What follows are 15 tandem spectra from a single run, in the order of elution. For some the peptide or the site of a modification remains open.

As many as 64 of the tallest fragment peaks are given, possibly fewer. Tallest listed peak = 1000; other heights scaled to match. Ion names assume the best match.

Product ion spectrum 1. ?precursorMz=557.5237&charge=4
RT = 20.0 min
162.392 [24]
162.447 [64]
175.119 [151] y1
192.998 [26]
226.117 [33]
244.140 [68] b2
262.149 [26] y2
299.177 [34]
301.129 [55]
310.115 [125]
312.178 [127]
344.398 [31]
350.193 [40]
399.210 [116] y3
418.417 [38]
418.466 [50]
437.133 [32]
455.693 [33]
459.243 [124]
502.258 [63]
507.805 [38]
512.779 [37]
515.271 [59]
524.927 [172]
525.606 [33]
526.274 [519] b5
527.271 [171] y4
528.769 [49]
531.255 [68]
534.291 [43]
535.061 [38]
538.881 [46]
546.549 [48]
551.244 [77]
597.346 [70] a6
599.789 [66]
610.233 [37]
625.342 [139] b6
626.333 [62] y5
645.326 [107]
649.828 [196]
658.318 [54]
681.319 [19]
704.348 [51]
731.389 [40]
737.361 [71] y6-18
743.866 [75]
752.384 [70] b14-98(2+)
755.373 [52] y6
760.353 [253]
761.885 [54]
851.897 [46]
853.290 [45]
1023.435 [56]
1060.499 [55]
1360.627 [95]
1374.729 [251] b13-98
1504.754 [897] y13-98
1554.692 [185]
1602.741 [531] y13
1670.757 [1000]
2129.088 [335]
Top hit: SRPANVPAQRS[+79.9663]LDEVQHSR
Assignment confidence: 0.99
Runners-up: none
Modified residues: phosphorylation on S11
Formula: C88H148N33O33P
Calculated mass: 2226.0655 Da
Error: +0.1 ppm
Share of listed intensity explained: 42%

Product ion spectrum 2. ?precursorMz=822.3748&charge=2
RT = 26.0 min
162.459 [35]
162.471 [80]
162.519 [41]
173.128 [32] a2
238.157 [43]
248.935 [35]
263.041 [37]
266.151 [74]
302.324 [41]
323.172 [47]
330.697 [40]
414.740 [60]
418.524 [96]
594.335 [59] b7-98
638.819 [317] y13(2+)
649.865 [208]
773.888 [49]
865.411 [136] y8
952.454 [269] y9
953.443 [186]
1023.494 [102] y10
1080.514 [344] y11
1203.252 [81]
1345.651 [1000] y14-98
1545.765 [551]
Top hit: SLS[+79.9663]PVGASPSQGPHDK
Assignment confidence: 0.60
Runners-up: S[+79.9663]LSPVGASPSQGPHDK [0.30]
The site of the modification is ambiguous.
Protein: LOW QUALITY PROTEIN: nuclear-interacting partner of ALK-like (LOC113063707, A0A6P6LZA2)

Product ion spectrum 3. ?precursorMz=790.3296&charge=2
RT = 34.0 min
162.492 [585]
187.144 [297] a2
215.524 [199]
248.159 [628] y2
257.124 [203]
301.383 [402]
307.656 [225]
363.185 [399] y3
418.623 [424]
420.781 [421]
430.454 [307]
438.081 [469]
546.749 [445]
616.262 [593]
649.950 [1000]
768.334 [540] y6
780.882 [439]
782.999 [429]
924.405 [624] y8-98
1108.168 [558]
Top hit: LTQQSS[+79.9663]SFEEDTK
Assignment confidence: 0.40
Runners-up: LTQQS[+79.9663]SSFEEDTK [0.30]; LTQQSSS[+79.9663]FEEDTK [0.20]
The site of the modification is ambiguous.

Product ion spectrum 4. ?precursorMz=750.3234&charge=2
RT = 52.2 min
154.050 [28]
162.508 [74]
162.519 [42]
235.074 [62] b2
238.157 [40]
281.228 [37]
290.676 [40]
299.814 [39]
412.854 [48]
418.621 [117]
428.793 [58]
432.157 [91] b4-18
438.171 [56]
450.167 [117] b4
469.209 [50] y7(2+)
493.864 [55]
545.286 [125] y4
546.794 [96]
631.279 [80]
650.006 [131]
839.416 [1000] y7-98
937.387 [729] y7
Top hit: SM[+15.9949]QSLPQS[+79.9663]PC[+57.0215]IR
Assignment confidence: 0.90
Runners-up: none
Modified residues: oxidation on M2, phosphorylation on S8 and carbamidomethylation on C10
Formula: C57H99N18O23PS2
Calculated mass: 1498.6310 Da
Error: +0.9 ppm
Share of listed intensity explained: 70%

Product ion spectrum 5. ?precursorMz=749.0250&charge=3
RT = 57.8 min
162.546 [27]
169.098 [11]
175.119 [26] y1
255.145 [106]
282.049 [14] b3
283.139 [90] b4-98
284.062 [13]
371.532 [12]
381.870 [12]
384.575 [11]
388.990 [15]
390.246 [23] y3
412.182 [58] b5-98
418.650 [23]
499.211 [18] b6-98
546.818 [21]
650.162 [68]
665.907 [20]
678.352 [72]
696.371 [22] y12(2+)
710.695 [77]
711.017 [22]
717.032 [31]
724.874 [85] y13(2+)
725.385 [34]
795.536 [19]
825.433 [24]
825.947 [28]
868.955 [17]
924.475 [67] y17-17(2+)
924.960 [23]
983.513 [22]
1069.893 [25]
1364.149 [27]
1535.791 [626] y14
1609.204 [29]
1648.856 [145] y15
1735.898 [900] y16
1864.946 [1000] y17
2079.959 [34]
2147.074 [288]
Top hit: GGS[+79.9663]VESLSGRPQFLASSDSKR
Assignment confidence: 0.90
Runners-up: none
Modified residues: phosphorylation on S3
Formula: C90H150N29O36P
Calculated mass: 2244.0536 Da
Error: -0.2 ppm
Share of listed intensity explained: 73%
Protein: Mitogen-activated protein kinase kinase kinase 7 (LOC113062779, A0A6P6LVM7)

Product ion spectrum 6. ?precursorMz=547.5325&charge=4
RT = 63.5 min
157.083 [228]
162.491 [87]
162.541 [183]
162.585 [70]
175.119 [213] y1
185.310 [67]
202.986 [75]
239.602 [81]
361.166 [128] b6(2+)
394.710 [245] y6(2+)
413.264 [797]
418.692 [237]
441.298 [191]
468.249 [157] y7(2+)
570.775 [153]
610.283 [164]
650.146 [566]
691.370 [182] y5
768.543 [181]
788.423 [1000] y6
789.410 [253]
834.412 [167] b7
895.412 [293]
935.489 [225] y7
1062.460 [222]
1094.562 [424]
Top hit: NKEHPDLAALYFPHELHR
Assignment confidence: 0.90
Runners-up: none
Modified residues: none
Formula: C100H147N29O27
Calculated mass: 2186.1021 Da
Error: -0.6 ppm
Share of listed intensity explained: 35%

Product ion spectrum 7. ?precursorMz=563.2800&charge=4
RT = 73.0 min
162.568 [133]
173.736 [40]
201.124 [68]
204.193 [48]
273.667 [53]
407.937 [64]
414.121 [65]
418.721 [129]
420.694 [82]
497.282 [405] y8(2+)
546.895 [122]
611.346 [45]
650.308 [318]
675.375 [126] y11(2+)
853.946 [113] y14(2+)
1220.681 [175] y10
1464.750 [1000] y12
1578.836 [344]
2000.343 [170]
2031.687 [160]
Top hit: ADEDLEIDENIPSREVHLR
Assignment confidence: 0.90
Runners-up: none
Modified residues: none
Formula: C94H152N28O36
Calculated mass: 2249.0924 Da
Error: -0.7 ppm
Share of listed intensity explained: 50%

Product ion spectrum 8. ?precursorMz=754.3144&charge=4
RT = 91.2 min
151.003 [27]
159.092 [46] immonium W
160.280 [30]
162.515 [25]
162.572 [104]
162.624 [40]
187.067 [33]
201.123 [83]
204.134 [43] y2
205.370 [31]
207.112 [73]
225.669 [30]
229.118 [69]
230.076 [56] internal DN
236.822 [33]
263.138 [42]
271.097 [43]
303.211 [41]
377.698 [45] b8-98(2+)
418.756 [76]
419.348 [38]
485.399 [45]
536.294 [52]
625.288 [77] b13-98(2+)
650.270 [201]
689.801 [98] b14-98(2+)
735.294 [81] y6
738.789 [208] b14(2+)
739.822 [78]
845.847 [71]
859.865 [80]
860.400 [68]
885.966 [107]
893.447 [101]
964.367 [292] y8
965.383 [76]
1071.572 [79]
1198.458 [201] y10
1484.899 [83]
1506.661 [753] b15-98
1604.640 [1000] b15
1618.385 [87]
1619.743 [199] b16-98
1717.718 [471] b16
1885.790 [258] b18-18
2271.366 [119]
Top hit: AGSRLS[+79.9663]AEDGGHEEQLVSFDNDDDWGK
Assignment confidence: 0.50
Runners-up: AGS[+79.9663]RLSAEDGGHEEQLVSFDNDDDWGK [0.40]
The site of the modification is ambiguous.
Protein: Syntaxin-12 (LOC113119164, A0A6P6RFJ6)

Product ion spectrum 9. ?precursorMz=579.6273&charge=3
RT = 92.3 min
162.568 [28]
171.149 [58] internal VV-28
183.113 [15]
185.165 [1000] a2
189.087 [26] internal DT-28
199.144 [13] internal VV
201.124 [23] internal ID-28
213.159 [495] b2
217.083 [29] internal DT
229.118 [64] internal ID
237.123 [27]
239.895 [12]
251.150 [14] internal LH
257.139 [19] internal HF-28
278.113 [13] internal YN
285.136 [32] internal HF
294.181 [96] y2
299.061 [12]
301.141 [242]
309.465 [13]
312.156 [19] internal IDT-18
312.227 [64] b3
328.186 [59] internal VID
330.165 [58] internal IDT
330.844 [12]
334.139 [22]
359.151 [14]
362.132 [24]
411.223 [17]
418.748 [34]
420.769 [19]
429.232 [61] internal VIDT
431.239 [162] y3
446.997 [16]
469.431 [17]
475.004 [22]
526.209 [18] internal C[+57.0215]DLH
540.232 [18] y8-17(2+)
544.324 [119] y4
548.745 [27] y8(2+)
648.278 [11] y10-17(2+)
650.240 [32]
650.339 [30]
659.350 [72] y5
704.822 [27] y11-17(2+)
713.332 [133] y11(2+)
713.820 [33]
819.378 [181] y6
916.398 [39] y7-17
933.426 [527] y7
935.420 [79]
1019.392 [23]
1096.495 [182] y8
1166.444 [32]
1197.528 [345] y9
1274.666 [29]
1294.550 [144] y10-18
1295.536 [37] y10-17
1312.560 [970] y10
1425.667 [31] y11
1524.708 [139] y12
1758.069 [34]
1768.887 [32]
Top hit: LVVIDTYNC[+57.0215]DLHFK
Assignment confidence: 0.99
Runners-up: none
Modified residues: carbamidomethylation on C9
Formula: C79H121N19O23S
Calculated mass: 1735.8603 Da
Error: -0.2 ppm
Share of listed intensity explained: 86%

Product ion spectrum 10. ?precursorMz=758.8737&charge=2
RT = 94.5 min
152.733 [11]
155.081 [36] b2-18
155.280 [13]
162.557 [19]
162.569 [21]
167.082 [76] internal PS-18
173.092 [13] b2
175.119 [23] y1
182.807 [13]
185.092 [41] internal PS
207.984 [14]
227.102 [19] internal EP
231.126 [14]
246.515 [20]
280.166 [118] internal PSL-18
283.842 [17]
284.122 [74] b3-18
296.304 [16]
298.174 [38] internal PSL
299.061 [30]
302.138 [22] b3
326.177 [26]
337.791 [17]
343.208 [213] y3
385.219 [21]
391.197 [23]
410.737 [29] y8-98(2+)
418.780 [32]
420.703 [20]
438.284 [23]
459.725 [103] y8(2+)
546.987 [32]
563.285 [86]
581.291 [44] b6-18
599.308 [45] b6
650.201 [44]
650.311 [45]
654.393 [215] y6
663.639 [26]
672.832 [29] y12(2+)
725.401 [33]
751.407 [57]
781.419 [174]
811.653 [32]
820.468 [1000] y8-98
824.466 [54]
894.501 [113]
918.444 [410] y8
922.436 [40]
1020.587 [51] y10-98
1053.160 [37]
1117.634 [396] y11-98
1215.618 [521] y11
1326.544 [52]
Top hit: ATEPSLPS[+79.9663]PLTPAR
Assignment confidence: 0.98
Runners-up: none
Modified residues: phosphorylation on S8
Formula: C63H106N17O24P
Calculated mass: 1515.7334 Da
Error: -0.4 ppm
Share of listed intensity explained: 75%

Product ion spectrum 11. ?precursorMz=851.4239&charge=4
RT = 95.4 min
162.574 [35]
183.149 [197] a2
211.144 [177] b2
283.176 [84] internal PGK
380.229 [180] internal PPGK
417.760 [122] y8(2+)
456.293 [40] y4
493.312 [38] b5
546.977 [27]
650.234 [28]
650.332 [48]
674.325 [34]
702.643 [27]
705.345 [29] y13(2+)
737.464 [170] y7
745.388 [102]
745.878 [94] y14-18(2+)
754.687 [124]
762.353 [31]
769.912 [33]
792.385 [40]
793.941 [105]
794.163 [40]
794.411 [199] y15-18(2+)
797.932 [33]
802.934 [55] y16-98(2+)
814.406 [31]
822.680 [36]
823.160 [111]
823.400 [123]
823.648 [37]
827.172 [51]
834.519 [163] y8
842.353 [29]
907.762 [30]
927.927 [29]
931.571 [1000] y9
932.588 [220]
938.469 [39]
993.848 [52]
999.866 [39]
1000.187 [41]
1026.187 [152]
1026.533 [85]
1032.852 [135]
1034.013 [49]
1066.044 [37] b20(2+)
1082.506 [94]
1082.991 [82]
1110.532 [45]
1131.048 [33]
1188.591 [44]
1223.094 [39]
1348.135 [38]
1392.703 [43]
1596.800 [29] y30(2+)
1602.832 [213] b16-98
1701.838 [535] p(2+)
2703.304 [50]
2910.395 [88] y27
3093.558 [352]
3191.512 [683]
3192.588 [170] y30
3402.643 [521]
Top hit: LPPGKPSAGDVNRPFS[+79.9663]PPVHSSS[+79.9663]PPPLAPLAR
Assignment confidence: 0.35
Runners-up: LPPGKPS[+79.9663]AGDVNRPFSPPVHSSS[+79.9663]PPPLAPLAR [0.20]; LPPGKPSAGDVNRPFS[+79.9663]PPVHSS[+79.9663]SPPPLAPLAR [0.05]; LPPGKPSAGDVNRPFS[+79.9663]PPVHS[+79.9663]SSPPPLAPLAR [0.05]
The site of the modification is ambiguous.

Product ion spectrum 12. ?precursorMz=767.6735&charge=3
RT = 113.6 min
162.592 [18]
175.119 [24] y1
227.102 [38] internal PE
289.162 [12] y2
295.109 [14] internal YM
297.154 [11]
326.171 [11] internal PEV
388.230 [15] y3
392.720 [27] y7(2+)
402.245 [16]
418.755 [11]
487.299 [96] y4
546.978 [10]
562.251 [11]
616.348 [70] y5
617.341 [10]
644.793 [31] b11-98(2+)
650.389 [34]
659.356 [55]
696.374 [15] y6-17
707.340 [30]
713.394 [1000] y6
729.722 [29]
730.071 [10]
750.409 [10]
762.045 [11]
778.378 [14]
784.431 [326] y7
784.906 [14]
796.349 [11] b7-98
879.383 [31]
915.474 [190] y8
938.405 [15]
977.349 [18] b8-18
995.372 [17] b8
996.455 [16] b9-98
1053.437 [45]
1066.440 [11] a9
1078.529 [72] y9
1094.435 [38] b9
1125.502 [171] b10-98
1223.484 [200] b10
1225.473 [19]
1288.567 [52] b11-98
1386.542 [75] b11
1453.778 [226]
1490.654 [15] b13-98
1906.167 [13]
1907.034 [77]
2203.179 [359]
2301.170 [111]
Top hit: KAYS[+79.9663]FC[+57.0215]GTVEYMAPEVVNR
Assignment confidence: 0.95
Runners-up: KAYSFC[+57.0215]GT[+79.9663]VEYMAPEVVNR [0.05]
The site of the modification is ambiguous.
Modified residues: phosphorylation on S4 and carbamidomethylation on C6
Formula: C98H150N25O33PS2
Calculated mass: 2300.0007 Da
Error: -0.9 ppm
Share of listed intensity explained: 68%

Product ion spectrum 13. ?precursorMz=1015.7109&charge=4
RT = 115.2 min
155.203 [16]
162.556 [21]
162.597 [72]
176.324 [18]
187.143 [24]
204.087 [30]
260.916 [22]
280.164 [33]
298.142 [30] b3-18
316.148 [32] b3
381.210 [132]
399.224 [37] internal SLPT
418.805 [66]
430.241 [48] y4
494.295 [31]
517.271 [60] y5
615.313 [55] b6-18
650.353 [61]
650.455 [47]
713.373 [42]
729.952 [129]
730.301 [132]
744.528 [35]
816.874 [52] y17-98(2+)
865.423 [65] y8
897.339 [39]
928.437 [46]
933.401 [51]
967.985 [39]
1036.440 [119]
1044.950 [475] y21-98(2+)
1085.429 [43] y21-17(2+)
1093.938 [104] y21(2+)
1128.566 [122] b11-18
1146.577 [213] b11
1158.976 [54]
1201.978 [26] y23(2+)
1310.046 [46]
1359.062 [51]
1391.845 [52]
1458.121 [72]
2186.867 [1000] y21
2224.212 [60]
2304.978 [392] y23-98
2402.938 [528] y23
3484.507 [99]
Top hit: ESVLGFGQQSLPTVTLSEPEDDSAASSASHS[+79.9663]PNHSPTGR
Assignment confidence: 0.30
Runners-up: ESVLGFGQQSLPTVTLSEPEDDSAASSAS[+79.9663]HSPNHSPTGR [0.10]; ESVLGFGQQSLPTVTLSEPEDDS[+79.9663]AASSASHSPNHSPTGR [0.10]; ESVLGFGQQSLPTVTLSEPEDDSAAS[+79.9663]SASHSPNHSPTGR [0.05]
The site of the modification is ambiguous.

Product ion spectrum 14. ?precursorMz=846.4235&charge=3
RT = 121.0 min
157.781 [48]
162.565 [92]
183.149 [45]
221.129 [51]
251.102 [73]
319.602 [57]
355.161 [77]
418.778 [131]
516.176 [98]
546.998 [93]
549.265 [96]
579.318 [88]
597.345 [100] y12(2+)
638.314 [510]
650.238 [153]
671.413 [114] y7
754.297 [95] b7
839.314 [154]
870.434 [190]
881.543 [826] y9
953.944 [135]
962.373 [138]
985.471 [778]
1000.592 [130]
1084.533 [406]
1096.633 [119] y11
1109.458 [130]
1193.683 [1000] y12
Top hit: TS[+79.9663]AETLAPSSTFAPSQPIVVASPAK
Assignment confidence: 0.25
Runners-up: T[+79.9663]SAETLAPSSTFAPSQPIVVASPAK [0.15]; TSAET[+79.9663]LAPSSTFAPSQPIVVASPAK [0.15]
The site of the modification is ambiguous.

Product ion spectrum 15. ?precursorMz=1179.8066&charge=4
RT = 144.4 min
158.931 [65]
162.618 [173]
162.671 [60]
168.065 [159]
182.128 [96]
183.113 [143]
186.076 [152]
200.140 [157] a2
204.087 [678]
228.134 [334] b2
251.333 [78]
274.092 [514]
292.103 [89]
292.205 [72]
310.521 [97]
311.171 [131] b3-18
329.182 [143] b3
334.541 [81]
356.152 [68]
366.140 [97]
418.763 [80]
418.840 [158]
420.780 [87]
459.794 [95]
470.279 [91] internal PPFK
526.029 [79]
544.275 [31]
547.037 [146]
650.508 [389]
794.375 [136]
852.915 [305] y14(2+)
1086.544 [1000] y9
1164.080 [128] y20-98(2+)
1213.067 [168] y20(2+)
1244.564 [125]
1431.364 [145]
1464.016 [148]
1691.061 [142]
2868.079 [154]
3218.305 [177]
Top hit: QVTPPFKPQITDDYGLDNFDTQFTNEPVQLT[+79.9663]PDDEDVIKR
Assignment confidence: 0.60
Runners-up: none

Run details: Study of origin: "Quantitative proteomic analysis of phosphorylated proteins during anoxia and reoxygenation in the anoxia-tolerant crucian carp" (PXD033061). The sample analysed here came from Carassius carassius. Conditions of this sample: material: brain; extract: phosphopeptides (TiO2 enrichment). The sample was digested using trypsin. The instrument was Q Exactive.